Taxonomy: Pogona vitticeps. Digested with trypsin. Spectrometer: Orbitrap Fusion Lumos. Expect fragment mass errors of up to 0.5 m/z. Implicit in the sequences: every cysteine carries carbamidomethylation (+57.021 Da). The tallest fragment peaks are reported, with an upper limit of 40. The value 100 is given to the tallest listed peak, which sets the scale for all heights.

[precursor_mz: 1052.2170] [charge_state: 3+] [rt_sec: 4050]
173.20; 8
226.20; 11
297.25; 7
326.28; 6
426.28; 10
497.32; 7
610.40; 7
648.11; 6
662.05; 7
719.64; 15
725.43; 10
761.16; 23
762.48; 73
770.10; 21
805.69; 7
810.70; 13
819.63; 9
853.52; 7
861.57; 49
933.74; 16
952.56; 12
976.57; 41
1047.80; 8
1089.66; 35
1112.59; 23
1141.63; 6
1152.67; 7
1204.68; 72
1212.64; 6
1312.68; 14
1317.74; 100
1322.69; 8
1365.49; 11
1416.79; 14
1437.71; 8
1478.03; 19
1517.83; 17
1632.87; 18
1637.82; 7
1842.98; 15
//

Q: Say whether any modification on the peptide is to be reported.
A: No.

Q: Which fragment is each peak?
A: 762.48 -> y6; 861.57 -> y7; 976.57 -> y8; 1089.66 -> y9; 1204.68 -> y10; 1317.74 -> y11; 1416.79 -> y12; 1517.83 -> y13; 1632.87 -> y14; 1842.98 -> y16; 1365.49 -> y24(2+); 1478.03 -> y26(2+); 426.28 -> b4; 497.32 -> b5; 1152.67 -> b11; 1312.68 -> b12; 1637.82 -> b15; 819.63 -> b15(2+); 173.20 -> a2

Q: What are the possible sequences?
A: TVPQAEALDKVCPIDTVIDLDVPFETIR
How sure: high

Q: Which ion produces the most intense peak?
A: That peak, m/z 1317.74, is y11: the last 11 residues (IDLDVPFETIR), charge 1+.